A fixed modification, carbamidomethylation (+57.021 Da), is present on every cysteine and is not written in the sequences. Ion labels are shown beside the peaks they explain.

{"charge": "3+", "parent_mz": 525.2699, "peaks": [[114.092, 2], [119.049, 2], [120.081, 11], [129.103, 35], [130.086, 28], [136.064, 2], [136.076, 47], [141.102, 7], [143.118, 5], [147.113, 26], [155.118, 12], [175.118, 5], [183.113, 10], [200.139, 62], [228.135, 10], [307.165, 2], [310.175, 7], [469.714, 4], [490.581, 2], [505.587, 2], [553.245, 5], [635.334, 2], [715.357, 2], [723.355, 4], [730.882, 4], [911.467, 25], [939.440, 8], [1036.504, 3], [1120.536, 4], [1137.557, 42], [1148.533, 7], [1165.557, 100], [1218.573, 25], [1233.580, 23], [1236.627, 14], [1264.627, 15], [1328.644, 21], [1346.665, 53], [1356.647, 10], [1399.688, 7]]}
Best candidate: no reliable match

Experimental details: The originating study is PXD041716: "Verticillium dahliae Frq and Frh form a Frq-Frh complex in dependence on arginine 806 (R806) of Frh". In terms of species, the sample is from Verticillium dahliae JR2. Sample details: strain: JR2; material: mycelium; medium: simulated xylem medium; time: 2 days; extract: GFP pull-down eluate. The proteins had been digested by trypsin. Instrument of acquisition: Q Exactive HF. Processing: isotope clusters collapsed and converted to charge 1; other peaks left as measured.